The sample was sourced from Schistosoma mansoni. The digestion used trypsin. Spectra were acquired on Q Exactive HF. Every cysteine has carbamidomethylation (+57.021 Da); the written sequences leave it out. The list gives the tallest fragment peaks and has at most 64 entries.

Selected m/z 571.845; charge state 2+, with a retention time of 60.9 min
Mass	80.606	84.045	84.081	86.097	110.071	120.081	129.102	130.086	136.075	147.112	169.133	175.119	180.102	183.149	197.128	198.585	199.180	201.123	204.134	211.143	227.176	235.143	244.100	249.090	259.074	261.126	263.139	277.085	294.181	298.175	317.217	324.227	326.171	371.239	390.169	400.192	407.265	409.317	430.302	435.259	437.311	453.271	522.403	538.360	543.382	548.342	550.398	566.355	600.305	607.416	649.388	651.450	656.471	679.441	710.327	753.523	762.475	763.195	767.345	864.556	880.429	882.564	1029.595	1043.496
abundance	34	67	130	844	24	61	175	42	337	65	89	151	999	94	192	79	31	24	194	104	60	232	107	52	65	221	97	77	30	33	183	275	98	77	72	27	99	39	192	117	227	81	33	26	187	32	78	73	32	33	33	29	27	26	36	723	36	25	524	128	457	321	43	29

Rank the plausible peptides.
LM[Oxidation]EPILLLGK
Chance of being right: 99%

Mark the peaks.
147.112 (y1); 204.134 (y2); 317.217 (y3); 430.302 (y4); 543.382 (y5); 656.471 (y6); 753.523 (y7); 882.564 (y8); 1029.595 (y9); 261.126 (b2); 390.169 (b3); 600.305 (b5); 129.102 (y1-H2O); 130.086 (y1-NH3); 864.556 (y8-H2O); 197.128 (b2-CH4SO); 326.171 (b3-CH4SO); 649.388 (b6-CH4SO); 762.475 (b7-CH4SO); 324.227 (int. PIL); 437.311 (int. PILL); 453.271 (int. EPIL); 550.398 (int. PILLL); 607.416 (int. PILLLG); 84.045 (imm(E-H2O)); 84.081 (imm(K-NH3)); 86.097 (imm(L/I))